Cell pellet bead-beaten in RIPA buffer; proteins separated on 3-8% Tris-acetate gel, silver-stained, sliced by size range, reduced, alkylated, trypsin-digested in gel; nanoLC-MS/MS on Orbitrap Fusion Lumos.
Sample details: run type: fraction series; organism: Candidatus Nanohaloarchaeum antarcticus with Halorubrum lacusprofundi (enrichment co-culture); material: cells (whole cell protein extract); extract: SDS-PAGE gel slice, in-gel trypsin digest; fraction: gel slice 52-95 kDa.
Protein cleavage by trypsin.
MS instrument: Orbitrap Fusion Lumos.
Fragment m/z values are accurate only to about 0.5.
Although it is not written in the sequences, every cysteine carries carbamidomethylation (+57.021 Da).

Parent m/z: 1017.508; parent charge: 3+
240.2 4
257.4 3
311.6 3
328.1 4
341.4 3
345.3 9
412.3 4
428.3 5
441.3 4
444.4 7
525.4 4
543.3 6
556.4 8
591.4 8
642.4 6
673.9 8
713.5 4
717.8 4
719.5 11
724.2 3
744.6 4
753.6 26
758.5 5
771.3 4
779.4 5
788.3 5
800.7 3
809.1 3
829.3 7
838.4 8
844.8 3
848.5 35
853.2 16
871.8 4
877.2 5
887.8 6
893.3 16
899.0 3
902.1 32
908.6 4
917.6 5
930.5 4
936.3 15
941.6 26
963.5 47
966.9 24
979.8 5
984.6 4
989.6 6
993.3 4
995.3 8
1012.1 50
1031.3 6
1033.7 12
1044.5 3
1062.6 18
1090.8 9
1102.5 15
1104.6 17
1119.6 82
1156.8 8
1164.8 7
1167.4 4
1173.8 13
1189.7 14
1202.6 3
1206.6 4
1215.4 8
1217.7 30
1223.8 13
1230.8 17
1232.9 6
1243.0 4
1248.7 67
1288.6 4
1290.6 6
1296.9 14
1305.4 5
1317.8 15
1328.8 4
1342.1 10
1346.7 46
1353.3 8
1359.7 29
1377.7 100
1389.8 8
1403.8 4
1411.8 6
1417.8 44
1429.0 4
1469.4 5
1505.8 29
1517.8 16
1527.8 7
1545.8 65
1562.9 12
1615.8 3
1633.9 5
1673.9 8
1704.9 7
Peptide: LDTEFVGRDALEAQKEEGVDEQFVGIR, 0.99
Modifications: none; Elemental formula: C132H208N36O47; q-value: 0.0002; Observed mass: 3049.502 Da; Order taken from the database: T3-E4, F5-V6, G7-D9, G25-R27
Identified fragments: y3+ at 345.3, y4+ at 444.4, y5+ at 591.4, y6+ at 719.5, y7+ at 848.5, y8+ at 963.5, y9+ at 1062.6, y10+ at 1119.6, y11+ at 1248.7, y12+ at 1377.7, y13+ at 1505.8, y13++ at 753.6, y14+ at 1633.9, y15+ at 1704.9, y15++ at 853.2, y16++ at 917.6, y21++ at 1173.8, y23++ at 1296.9, y25++ at 1411.8, y25+++ at 941.6, y26++ at 1469.4, b9+ at 1033.7, b10+ at 1104.6, b11+ at 1217.7, b12+ at 1346.7, b12++ at 673.9, b13+ at 1417.8, b14+ at 1545.8, b15+ at 1673.9, b16++ at 902.1, b17++ at 966.9, b22++ at 1230.8, y12-H2O+ at 1359.7, y14-H2O+ at 1615.8, b4-H2O+ at 441.3, b14-H2O+ at 1527.8, b16-H2O++ at 893.3, a11+ at 1189.7, a14+ at 1517.8, b20++ or y10-NH3+ at 1102.5